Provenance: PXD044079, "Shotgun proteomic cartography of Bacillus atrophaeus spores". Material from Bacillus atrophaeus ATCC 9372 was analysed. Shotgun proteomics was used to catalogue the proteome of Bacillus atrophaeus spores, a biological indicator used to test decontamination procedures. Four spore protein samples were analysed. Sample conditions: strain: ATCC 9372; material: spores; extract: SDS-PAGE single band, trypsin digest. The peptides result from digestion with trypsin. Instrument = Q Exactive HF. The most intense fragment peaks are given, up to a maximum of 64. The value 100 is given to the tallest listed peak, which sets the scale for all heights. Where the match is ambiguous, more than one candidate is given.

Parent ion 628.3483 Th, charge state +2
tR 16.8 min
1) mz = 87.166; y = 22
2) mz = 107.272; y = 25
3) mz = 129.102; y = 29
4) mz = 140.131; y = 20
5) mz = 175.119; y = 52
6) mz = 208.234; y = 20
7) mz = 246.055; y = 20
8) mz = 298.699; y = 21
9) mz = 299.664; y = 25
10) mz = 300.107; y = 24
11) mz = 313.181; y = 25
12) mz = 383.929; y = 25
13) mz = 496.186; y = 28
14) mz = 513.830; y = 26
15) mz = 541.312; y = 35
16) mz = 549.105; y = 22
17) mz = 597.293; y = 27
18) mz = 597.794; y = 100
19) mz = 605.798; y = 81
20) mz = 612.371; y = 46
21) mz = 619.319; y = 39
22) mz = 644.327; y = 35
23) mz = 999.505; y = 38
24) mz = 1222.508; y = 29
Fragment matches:
m/z 129.102: y1-18
m/z 612.371: y6
m/z 644.327: b5
m/z 999.505: y9
Rank 1: KKEEEPPTIGK
Probability correct: 60%
Next best: none of these (40%)
Neutral mass: 1254.682 Da